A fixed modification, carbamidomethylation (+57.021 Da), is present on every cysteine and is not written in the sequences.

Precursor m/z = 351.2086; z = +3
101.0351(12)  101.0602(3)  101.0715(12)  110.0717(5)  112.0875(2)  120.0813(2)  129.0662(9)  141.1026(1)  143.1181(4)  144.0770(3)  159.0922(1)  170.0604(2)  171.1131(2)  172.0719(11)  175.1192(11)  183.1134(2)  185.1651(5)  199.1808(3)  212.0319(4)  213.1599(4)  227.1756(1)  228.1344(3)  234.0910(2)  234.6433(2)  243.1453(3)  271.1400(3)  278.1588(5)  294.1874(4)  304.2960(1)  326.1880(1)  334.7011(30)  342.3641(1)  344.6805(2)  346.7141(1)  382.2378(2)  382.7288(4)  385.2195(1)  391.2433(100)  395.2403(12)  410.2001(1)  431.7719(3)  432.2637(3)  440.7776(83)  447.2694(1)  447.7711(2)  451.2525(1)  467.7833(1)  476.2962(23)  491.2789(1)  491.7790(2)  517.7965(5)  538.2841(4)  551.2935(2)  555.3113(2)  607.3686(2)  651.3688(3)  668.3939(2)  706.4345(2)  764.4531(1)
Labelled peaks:
y1+ +R 175.1192
y3++ +HR 234.6433
y4+ +S 555.3113
y4++ 278.1588
y5+ +L 668.3939
y5++ 334.7011
y6++ +L 391.2433
y7++ +V 440.7776
y7+++ 294.1874
y8++ +A 476.2962
b1+ +(carb)-G 101.0351
b2+ +A 172.0719
b3+ +V 271.1400
y3-NH3+ 451.2525
y4-NH3+ 538.2841
y5-NH3+ 651.3688
y5-NH3++ 326.1880
y6-NH3+ 764.4531
y6-H2O++ 382.2378
y6-NH3++ 382.7288
y7-H2O++ 431.7719
y7-NH3++ 432.2637
y8-NH3++ 467.7833
a2+ 144.0770
a3+ 243.1453
AV-CO internal 143.1181
AV internal 171.1131
VL-CO internal 185.1651
LL-CO internal 199.1808
VL internal 213.1599
LL internal 227.1756
H immonium 110.0717
R-NH3 immonium 112.0875
Proposed peptides:
1) (carb)-GAVLLSHRR, probability 0.99
Mods: carbamylation on the N-terminus | Molecular formula: C44H78N18O12 | Error: -0.7 ppm | Explained intensity: 82% | Backbone bonds with an ion: 7 of 8 | Neutral mass: 1050.604 Da | Order taken from the database: H7-R8

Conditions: Organism: Homo sapiens. Experimental condition: strain: U2OS; material: cells; method: Q Exactive HF; fraction: F6. The proteins had been digested by trypsin. MS/MS fragmentation: HCD.